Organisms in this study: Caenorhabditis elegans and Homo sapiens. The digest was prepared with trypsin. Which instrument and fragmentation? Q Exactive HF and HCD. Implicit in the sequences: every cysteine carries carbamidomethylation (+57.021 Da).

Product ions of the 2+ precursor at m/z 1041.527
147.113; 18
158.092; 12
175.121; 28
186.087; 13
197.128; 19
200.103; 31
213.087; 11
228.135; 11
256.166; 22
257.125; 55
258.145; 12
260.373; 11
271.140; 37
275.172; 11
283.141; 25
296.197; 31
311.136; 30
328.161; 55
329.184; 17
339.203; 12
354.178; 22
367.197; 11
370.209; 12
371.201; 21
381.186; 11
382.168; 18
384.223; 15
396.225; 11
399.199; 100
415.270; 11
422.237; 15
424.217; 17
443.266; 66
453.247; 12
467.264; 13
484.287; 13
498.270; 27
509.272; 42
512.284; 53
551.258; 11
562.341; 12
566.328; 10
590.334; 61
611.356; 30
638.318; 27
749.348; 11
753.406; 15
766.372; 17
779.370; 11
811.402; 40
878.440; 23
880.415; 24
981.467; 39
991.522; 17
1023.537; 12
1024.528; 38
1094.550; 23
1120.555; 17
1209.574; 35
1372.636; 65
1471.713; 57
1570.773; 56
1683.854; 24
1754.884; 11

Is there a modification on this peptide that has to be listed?
No, there is none to report.

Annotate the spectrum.
y1 = 147.113, y2 = 275.172, y3 = 422.237, y4 = 509.272, y5 = 638.318, y6 = 766.372, y7 = 880.415, y8 = 981.467, y9 = 1094.550, y10 = 1209.574, y11 = 1372.636, y12 = 1471.713, y13 = 1570.773, y14 = 1683.854, y15 = 1754.884, b3 = 257.125, b4 = 328.161, b5 = 399.199, b6 = 512.284, b7 = 611.356, y2-NH3 = 258.145, y6-NH3 = 749.348, b4-NH3 = 311.136, b5-H2O = 381.186, b5-NH3 = 382.168, a5 = 371.201, a6 = 484.287, internal AQ = 200.103, internal AAI = 256.166, internal AQA = 271.140, internal ITN = 329.184, internal QAAI = 384.223

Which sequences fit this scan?
GAQAAIVVYDITNQESFQK
Conf.: firm, 99%